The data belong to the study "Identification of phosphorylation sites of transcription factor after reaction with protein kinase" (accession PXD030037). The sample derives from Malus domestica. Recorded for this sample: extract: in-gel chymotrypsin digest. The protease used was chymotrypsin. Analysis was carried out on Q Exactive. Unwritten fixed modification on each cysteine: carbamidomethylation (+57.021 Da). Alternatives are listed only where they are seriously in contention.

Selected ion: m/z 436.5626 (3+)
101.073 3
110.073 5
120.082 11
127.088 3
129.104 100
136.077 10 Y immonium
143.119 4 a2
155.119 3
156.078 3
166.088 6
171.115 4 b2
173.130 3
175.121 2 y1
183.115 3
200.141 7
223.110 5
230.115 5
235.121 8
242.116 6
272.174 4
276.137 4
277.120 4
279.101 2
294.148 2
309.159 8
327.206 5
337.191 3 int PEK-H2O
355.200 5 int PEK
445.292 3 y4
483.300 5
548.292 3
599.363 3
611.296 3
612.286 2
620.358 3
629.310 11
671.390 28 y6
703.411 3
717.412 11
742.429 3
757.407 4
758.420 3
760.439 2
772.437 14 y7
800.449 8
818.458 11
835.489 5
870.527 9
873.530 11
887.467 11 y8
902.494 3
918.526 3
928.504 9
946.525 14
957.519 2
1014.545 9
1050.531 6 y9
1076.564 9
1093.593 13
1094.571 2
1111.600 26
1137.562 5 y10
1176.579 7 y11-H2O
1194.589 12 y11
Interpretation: LGSYDTPEKAAR [very strong]
Mods: none | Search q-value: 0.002 | Cleavage: one end was not made by the enzyme | Order not fixed by the main ion series: P7-E8, K9-A11